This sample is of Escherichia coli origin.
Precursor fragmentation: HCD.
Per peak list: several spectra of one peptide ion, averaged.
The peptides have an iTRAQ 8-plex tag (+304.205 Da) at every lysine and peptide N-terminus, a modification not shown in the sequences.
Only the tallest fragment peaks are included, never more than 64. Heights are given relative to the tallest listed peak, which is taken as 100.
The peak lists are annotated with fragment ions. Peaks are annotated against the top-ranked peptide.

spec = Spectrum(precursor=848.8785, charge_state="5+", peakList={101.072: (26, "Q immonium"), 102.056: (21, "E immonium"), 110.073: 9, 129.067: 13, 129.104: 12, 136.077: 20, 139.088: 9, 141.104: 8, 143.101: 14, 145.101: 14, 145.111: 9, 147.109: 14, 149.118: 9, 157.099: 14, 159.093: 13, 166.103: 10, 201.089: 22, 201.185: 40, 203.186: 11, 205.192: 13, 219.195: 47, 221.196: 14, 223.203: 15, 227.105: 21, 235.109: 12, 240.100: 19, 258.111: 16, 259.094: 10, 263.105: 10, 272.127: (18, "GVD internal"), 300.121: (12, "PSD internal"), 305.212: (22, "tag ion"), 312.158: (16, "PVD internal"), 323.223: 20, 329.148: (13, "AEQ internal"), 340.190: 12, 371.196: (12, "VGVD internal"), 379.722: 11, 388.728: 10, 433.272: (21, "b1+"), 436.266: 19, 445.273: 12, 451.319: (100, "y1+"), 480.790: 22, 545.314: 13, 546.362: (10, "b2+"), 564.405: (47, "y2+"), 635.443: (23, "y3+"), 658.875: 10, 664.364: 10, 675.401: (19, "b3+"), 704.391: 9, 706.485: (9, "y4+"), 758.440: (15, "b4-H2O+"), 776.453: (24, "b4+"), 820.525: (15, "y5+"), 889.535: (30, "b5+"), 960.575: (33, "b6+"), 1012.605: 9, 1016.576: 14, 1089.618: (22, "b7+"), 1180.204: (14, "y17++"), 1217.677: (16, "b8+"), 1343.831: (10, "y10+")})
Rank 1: QLETLAEQVGVDFFPSDVGQKPVDIVNAALK
P(correct): 99%
Modifications: only the fixed ones
Cleavages seen: 15 of 30
Protein match: Signal recognition particle protein (ffh, P0AGD7)
Residues: 147-177